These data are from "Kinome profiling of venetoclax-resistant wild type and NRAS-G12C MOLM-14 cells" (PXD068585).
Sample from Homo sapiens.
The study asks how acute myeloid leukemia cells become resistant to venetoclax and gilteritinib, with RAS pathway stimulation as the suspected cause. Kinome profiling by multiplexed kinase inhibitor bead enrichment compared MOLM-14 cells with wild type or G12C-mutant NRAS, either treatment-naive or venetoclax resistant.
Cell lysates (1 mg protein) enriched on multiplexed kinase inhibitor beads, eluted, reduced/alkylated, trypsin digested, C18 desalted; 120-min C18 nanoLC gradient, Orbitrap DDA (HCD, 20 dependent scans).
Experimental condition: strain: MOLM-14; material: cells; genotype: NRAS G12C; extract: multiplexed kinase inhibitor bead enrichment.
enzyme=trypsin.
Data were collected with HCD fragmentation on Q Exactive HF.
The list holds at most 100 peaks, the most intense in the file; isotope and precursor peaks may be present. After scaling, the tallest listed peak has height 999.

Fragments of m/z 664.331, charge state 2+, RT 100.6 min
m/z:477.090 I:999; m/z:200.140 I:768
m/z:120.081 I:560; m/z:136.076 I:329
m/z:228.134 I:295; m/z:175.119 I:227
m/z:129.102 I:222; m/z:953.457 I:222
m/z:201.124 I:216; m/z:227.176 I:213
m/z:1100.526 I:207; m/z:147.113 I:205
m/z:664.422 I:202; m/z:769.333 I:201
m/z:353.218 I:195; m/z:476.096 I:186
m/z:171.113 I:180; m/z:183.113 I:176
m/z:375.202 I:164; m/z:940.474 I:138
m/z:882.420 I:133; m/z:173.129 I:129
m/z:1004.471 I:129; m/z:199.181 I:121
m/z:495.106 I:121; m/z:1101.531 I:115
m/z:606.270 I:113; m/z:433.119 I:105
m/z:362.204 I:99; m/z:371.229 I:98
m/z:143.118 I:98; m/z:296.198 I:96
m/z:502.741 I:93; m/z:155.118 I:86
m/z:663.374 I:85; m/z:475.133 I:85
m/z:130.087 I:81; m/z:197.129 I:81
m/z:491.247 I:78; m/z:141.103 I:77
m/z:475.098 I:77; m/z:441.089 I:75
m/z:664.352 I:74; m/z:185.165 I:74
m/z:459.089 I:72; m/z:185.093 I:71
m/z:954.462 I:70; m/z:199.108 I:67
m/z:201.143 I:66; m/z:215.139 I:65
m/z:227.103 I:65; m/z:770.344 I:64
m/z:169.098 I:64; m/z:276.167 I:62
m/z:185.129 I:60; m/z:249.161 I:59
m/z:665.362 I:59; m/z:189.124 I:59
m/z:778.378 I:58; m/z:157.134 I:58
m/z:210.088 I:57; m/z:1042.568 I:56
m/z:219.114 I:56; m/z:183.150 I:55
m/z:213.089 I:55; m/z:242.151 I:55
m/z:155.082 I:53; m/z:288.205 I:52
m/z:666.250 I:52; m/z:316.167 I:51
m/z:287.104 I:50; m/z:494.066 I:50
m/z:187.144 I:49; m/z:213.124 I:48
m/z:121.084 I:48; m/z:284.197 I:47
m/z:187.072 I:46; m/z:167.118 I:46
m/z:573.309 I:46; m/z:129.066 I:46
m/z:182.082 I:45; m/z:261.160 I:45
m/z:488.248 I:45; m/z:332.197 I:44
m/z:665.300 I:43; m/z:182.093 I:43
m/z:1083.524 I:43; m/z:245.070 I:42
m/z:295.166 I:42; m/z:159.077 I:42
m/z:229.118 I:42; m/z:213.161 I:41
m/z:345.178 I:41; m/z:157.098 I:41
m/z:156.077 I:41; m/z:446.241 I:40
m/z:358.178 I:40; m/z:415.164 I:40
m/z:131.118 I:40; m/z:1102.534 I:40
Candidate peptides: {"NLFALYDENTK": "secure, 99%"}
Elemental formula: C60H90N14O20 | Calculated monoisotopic mass: 1326.6456 Da | Backbone bonds with an ion: 8 of 10 | Organism: Homo sapiens | Observed mass: 1326.647 Da | Peptide ends: one end was not made by the enzyme
Peak assignments: 120.081 imm. F, 121.084 imm. F 13C, 129.102 y1-18, 130.087 y1-17, 136.076 imm. Y, 147.113 y1, 200.140 a2, 201.143 a2 13C, 228.134 b2, 332.197 LFA internal, 345.178 y3-17, 358.178 b3-17, 362.204 y3, 375.202 b3, 446.241 b4, 491.247 y4, 606.270 y5, 769.333 y6, 882.420 y7, 953.457 y8, 954.462 y8 13C, 1100.526 y9, 1101.531 y9 13C, 1102.534 y9 13C2